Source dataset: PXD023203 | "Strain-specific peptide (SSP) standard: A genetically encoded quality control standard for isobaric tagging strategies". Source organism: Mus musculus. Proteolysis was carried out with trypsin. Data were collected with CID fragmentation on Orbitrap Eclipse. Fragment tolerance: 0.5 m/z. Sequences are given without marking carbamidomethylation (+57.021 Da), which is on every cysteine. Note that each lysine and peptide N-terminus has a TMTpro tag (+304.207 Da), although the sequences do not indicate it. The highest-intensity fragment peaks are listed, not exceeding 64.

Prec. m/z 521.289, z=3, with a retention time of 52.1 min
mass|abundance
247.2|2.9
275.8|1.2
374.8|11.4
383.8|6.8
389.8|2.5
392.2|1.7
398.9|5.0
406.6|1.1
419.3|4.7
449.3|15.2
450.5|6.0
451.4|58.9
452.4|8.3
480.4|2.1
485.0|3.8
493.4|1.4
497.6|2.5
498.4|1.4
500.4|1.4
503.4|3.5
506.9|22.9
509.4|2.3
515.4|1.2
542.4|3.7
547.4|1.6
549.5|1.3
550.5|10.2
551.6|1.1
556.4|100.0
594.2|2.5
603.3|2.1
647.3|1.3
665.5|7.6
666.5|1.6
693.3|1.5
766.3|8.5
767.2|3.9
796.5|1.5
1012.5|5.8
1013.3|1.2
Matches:
1) NPSYMDVK (prob. 99%)
Modifications: only the fixed ones; Theoretical neutral mass: 1560.8467 Da; Intensity explained: 87%; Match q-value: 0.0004; Protein: Microsomal triglyceride transfer protein large subunit (Mttp, O08601); Position in protein: 550-557; Taxon: Mus musculus; Residues the ladder does not order: P2-S3
Peak identities:
b4-18(2+)	374.8
b4(2+)	383.8
y4-18(2+)	389.8
y4(2+)	398.9
b1	419.3
b5(2+)	449.3
y1	451.4
y1 iso1	452.4
y5(2+)	480.4
b6(2+)	506.9
y2	550.5
y2 iso1	551.6
b7(2+)	556.4
b3	603.3
y3	665.5
y3 iso1	666.5
b4	766.3
b4 iso1	767.2
y4	796.5
b6	1012.5